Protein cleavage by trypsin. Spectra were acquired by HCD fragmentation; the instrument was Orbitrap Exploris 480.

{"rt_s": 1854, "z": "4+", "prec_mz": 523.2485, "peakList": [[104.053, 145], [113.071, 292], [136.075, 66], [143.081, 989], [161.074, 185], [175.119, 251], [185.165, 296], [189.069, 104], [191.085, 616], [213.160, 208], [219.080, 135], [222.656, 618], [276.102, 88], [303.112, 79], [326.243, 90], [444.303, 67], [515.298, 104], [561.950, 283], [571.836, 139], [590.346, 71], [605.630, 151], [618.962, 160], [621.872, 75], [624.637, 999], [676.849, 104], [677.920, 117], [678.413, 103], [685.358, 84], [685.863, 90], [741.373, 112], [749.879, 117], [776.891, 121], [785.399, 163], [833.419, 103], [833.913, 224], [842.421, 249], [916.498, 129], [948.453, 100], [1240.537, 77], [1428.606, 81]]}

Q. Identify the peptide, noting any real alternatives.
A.
1) SMGMNAEAYRWYADLRR: near certain, 99%

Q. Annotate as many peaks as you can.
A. imm. M (104.05), imm. Y (136.08), internal MG-CO (161.07), y1 (175.12), internal MG (189.07), a2 (191.09), b2 (219.08), y3^2 (222.66), b3 (276.10), internal GMN (303.11), y3 (444.30), y13^3 (561.95), y14^3 (605.63), y15^3 (624.64), y10-NH3^2 (676.85), y10^2 (685.36), y10^2 M+1 (685.86), y11-NH3^2 (741.37), y11^2 (749.88), y12-NH3^2 (776.89), y12^2 (785.40), y13-H2O^2 (833.42), y13-NH3^2 (833.91), y13^2 (842.42)

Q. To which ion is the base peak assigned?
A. m/z 624.637 represents y15^3, namely the last 15 residues (GMNAEAYRWYADLRR), charge 3+.